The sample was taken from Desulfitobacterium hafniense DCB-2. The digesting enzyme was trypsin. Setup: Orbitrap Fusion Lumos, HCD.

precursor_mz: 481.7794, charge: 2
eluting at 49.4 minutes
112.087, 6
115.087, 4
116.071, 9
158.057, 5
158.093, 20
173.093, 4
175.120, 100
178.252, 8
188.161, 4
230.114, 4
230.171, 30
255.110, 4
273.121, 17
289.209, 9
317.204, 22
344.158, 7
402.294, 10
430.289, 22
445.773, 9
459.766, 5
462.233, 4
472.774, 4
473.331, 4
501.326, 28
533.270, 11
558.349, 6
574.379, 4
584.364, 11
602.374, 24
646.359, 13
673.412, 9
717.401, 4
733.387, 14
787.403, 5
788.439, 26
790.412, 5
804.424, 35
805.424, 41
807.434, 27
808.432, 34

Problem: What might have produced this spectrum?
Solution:
#1 [+229.1629]-SISEAAR - 95%

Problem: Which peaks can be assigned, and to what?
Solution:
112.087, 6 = R-NH3 immonium
115.087, 4 = n/a
116.071, 9 = n/a
158.057, 5 = n/a
158.093, 20 = y1-NH3
173.093, 4 = n/a
175.120, 100 = y1
178.252, 8 = n/a
188.161, 4 = n/a
230.114, 4 = n/a
230.171, 30 = whole tag
255.110, 4 = n/a
273.121, 17 = n/a
289.209, 9 = a1
317.204, 22 = b1
344.158, 7 = n/a
402.294, 10 = a2
430.289, 22 = b2
445.773, 9 = n/a
459.766, 5 = n/a
462.233, 4 = n/a
472.774, 4 = parent-H2O++
473.331, 4 = n/a
501.326, 28 = n/a
533.270, 11 = y5
558.349, 6 = n/a
574.379, 4 = n/a
584.364, 11 = n/a
602.374, 24 = n/a
646.359, 13 = b4
673.412, 9 = n/a
717.401, 4 = b5
733.387, 14 = n/a
787.403, 5 = n/a
788.439, 26 = b6
790.412, 5 = n/a
804.424, 35 = n/a
805.424, 41 = n/a
807.434, 27 = n/a
808.432, 34 = n/a

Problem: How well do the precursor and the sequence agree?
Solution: The calculated m/z is 481.7771, so the error is +4.9 ppm.

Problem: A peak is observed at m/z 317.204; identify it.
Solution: The peak at m/z 317.204 comes from b1, that is, the first residue (S), charge 1+.

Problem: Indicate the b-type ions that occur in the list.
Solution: b1, b2, b4, b5 and b6.

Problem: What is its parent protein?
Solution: Transcriptional regulator, LysR family (Dhaf_0810, B8FWY7), residues 17 to 23.